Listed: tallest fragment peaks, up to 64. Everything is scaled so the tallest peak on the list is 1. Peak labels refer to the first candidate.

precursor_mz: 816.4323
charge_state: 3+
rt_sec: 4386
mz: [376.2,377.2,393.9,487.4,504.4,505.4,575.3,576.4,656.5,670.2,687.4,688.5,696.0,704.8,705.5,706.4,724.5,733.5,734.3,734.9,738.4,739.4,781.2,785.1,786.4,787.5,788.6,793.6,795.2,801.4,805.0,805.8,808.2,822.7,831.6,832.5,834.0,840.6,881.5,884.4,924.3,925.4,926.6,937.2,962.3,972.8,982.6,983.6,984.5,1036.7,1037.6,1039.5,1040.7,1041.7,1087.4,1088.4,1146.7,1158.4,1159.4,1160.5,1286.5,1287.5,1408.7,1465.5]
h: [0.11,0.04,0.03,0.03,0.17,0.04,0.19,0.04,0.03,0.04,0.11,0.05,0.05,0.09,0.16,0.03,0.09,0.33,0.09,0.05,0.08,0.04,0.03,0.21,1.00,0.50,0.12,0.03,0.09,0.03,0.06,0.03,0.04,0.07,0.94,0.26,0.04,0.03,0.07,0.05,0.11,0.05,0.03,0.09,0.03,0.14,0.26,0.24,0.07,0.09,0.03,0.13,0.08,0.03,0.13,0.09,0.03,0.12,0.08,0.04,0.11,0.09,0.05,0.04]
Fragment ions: y1 = 376.2, y2 = 504.4, y3 = 575.3, y4 = 738.4, y8(2+) = 656.5, y9 = 1408.7, y9(2+) = 704.8, y12(2+) = 831.6, b4 = 687.4, b5 = 786.4, b8 = 1039.5, b14(2+) = 937.2, b15(2+) = 972.8, b11-18(2+) or y10-18(2+) = 724.5, b11(2+) or y10(2+) = 733.5, b7 or y6 = 982.6, b16(2+) or y16-18(2+) = 1036.7, y1 13C = 377.2, y2 13C = 505.4, y3 13C = 576.4, b4 13C = 688.5, y4 13C = 739.4, b5 13C = 787.5, b8 13C = 1040.7
Possible sequences:
#1 [TMT6plex]-QVMVVPVGPTC[Nethylmaleimide]DEYAQK[TMT6plex] (near certain, 99%)
Mods: a TMT 6/10/11-plex tag on the N-terminus, N-ethylmaleimide on C11 and a TMT 6/10/11-plex tag on K17; Theoretical neutral mass: 2446.2642 Da; Precursor mass error: +4.4 ppm; Bond coverage: 8 of 16; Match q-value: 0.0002; Protein's organism: Mus musculus; Neutral mass: 2446.275 Da

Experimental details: Taxon: Mus musculus. Cleavage enzyme: trypsin. Instrument = LTQ Orbitrap Velos; fragmentation = CID. Expect fragment mass errors of up to 0.5 m/z.